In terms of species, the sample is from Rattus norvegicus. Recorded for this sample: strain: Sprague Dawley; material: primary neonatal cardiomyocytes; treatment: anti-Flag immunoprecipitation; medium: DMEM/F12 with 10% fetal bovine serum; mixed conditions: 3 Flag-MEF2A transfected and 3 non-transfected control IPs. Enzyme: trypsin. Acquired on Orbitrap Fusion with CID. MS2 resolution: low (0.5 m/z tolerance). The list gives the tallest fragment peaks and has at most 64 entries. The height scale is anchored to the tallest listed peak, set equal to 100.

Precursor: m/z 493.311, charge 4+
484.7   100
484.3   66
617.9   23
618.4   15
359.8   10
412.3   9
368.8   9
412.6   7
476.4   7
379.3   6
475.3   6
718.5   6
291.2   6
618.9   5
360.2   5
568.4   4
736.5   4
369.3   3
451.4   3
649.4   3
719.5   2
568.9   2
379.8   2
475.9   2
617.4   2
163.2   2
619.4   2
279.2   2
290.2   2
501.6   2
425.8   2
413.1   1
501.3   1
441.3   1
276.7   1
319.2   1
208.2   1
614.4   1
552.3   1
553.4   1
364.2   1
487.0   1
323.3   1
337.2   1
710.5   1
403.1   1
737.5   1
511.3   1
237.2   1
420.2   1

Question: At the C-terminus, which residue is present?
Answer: The residue is lysine (K).

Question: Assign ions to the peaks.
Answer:
- 451.4: y1 +K[iTRAQ8plex]
- 736.5: y4 +PST
- 368.8: y4 2+
- 475.3: b3 2+ +[iTRAQ8plex]-K[iTRAQ8plex]LV
- 568.4: b4 2+ +W
- 718.5: y4-H2O
- 359.8: y4-H2O 2+

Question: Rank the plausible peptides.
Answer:
* [iTRAQ8plex]-K[iTRAQ8plex]LVWVPSTK[iTRAQ8plex]: near certain

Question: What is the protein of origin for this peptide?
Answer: Myosin-9 (Myh9, Q62812), residues 30 to 38.

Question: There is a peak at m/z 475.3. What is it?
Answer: That's b3 2+ at m/z 475.3, in other words the first 3 residues (KLV), charge 2+.

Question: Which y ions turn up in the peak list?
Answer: y1 and y4.